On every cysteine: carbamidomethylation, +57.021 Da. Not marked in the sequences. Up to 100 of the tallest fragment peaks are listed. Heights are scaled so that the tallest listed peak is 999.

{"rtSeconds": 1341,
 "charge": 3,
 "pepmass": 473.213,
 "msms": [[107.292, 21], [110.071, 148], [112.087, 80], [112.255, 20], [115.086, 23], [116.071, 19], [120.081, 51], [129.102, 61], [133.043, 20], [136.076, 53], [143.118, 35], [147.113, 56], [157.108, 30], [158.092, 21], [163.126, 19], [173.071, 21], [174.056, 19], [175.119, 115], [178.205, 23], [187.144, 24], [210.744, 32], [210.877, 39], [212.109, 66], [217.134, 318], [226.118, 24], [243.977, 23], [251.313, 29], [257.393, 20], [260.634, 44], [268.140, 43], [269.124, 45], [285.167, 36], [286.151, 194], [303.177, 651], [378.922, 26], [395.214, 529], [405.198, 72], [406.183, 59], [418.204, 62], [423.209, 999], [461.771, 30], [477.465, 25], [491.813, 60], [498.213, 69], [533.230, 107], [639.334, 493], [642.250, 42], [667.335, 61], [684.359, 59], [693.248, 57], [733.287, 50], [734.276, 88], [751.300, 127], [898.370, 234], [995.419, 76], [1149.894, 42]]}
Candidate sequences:
* REHPFW(diox)DDQR [90%]
PTMs: dioxidation on W6
Formula: C61H84N20O20
Theoretical neutral mass: 1416.6171 Da
Intensity explained: 80%
Cleavages seen: 8 of 9
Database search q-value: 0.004
Neutral mass: 1416.617 Da
Order not fixed by the main ion series: R1-E2
Annotation: 423.21 [b3]; 303.18 [y2]; 395.21 [a3]; 639.33 [a5]; 898.37 [y6]; 286.15 [b2]; 110.07 [H immonium]; 751.30 [y5]; 175.12 [y1]; 533.23 [y4]; 734.28 [y5-NH3]; 112.09 [R-NH3 immonium]; 995.42 [y7]; 405.20 [b3-H2O]; 498.21 [y7++]; 212.11 [b3++]; 418.20 [y3]; 667.34 [b5]; 406.18 [b3-NH3]; 693.25 [PFW(diox)DD internal]; 120.08 [F immonium]; 733.29 [y5-H2O]; 269.12 [b2-NH3]; 260.63 [b4++]; 268.14 [b2-H2O]; 285.17 [y2-H2O]; 157.11 [y1-H2O]; 158.09 [y1-NH3]

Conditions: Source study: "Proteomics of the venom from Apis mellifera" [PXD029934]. In terms of species, the sample is from Apis mellifera. Experimental condition: material: crude venom. Digestion was done with trypsin. Mass spectrometer: Q Exactive HF-X.